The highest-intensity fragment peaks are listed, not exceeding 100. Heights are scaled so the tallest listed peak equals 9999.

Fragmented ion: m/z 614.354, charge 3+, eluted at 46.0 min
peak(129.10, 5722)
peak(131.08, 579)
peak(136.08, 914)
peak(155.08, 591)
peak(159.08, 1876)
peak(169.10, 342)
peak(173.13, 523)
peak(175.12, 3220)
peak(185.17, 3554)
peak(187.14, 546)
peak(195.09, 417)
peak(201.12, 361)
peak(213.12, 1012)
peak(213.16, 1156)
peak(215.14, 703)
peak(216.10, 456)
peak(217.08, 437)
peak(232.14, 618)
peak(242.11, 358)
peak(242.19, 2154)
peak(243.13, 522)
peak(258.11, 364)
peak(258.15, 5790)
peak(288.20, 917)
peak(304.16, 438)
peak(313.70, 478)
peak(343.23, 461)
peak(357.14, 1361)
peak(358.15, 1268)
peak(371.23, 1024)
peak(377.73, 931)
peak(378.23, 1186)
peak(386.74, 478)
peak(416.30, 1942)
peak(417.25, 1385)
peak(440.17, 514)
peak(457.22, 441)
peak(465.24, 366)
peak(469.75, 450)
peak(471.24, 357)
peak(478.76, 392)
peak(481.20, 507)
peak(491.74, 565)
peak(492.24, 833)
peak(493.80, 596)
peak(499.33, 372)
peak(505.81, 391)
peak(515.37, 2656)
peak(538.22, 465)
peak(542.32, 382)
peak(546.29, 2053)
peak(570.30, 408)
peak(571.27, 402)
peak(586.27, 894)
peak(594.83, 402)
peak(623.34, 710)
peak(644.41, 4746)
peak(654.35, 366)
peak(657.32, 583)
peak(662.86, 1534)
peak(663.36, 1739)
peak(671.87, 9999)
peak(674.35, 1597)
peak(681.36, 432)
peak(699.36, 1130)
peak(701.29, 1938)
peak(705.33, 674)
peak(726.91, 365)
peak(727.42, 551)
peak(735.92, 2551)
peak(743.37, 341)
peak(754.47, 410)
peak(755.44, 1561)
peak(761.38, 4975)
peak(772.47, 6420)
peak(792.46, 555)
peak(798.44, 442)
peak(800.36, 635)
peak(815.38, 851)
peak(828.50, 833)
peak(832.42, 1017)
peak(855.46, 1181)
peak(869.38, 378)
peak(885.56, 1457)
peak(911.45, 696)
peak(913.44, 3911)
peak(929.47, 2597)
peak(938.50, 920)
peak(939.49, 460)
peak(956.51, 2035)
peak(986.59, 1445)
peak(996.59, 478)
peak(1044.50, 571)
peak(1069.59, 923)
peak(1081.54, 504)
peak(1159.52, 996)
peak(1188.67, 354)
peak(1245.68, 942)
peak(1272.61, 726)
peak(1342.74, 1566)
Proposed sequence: TGVLKPGSDTLQEVKLR
How sure: very high
PTMs: none
Formula: C80H141N23O26
Theoretical neutral mass: 1840.0418 Da
Organism: Homo sapiens
Order not fixed by the main ion series: T1-G2, S8-D9
Identified fragments:
  175.12 y1
  288.20 y2
  416.30 y3
  515.37 y4
  644.41 y5
  772.47 y6
  386.74 y6^2+
  885.56 y7
  493.80 y8^2+
  1188.67 y10
  594.83 y10^2+
  1245.68 y11
  623.34 y11^2+
  1342.74 y12
  671.87 y12^2+
  735.92 y13^2+
  792.46 y14^2+
  159.08 b2
  258.15 b3
  371.23 b4
  499.33 b5
  855.46 b9
  956.51 b10
  478.76 b10^2+
  1069.59 b11
  313.70 y5-18^2+
  754.47 y6-18
  755.44 y6-17
  377.73 y6-18^2+
  378.23 y6-17^2+
  542.32 y9-18^2+
  662.86 y12-18^2+
  663.36 y12-17^2+
  726.91 y13-18^2+
  938.50 b10-18
  469.75 b10-18^2+
  131.08 a2
  343.23 a4
  155.08 internal PG
  187.14 internal TL-28
  215.14 internal TL
  217.08 internal DT
  242.11 internal PGS
  242.19 internal LK
  258.11 internal QE
  357.14 internal PGSD
  571.27 internal PGSDTL
  727.42 y13-18^2+ M+1
Probable second peptide in the scan: IVYGHLDDPASQEIER, charge 3, m/z 614.64; its peaks: b2 213.16, y2 304.16, y3 417.25, y4 546.29, b5 570.30, y5 674.35, y6 761.38, y7 832.42, b8 913.44, y8 929.47, y9 1044.50, b10 1081.54, y10 1159.52, y11 1272.61

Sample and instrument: In terms of species, the sample is from Homo sapiens. Experimental condition: material: healthy skin; clinical group: healthy volunteer. Peptides were generated by digestion with trypsin. Fragment spectra were generated by HCD and measured on Q Exactive.